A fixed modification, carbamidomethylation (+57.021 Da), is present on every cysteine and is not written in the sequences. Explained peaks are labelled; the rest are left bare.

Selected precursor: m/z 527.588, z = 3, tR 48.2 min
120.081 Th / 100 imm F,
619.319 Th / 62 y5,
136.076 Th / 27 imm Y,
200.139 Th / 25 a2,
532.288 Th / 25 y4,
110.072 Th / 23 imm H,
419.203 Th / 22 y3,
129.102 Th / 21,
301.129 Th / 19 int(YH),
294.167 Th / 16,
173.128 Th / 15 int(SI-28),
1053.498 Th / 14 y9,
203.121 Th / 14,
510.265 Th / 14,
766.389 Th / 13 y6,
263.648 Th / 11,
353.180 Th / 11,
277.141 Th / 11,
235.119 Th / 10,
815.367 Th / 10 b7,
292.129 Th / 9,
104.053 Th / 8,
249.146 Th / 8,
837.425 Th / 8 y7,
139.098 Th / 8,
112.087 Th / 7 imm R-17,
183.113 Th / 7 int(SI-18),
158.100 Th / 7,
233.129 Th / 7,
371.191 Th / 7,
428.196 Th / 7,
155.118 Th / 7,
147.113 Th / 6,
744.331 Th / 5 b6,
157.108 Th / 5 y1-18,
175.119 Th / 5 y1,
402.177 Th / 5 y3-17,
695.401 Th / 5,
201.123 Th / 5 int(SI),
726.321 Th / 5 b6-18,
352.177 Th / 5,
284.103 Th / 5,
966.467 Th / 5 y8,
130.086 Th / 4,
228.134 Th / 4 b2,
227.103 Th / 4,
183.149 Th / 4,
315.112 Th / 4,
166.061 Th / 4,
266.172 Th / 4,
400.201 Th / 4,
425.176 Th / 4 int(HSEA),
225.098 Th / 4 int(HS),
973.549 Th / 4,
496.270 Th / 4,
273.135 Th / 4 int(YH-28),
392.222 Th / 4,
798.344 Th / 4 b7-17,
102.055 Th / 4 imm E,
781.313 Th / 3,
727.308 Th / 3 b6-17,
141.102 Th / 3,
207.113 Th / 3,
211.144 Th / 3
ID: NLYHSEAFSIN[Ammonia-loss]FR, probability 75%
Neutral mass: 1579.742 Da

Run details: The study's record names Homo sapiens and Mycobacterium tuberculosis H37Rv. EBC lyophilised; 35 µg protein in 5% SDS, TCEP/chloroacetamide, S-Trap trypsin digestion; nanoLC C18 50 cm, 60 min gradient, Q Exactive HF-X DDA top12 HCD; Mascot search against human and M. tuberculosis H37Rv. Sample conditions: material: exhaled breath condensate; extract: total protein, trypsin digest. Peptides were produced with trypsin as the protease. Mass spectrometer: Q Exactive HF-X.